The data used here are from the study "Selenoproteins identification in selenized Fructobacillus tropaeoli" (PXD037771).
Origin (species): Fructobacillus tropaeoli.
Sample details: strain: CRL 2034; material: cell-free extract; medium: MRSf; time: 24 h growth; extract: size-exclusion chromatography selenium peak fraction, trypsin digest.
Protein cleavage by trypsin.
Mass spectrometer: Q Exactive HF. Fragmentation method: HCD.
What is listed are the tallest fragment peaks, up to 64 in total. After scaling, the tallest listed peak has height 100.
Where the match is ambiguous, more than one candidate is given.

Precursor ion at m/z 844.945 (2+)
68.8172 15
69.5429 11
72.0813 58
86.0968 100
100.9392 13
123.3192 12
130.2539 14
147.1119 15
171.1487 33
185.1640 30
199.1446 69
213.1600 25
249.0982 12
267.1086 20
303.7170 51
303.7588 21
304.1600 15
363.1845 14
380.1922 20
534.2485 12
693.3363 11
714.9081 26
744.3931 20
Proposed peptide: VVITGM[Oxidation]GAVTPLGNDTK 90%
Modifications: oxidation on M6
Chemical formula: C72H125N19O25S
Calculated mass: 1687.8815 Da
Intensity explained: 61%
Bond coverage: 5 of 16
Precursor neutral mass: 1687.875 Da
Order not fixed by the main ion series: I3-T10, P11-L12, G13-N14, D15-T16
Assigned peaks: 72.0813: imm(V), 86.0968: imm(L/I), 147.1119: y1, 171.1487: a2, 185.1640: int(VI-CO), 199.1446: b2, 213.1600: int(VI), 363.1845: y3, 534.2485: y5, 744.3931: y7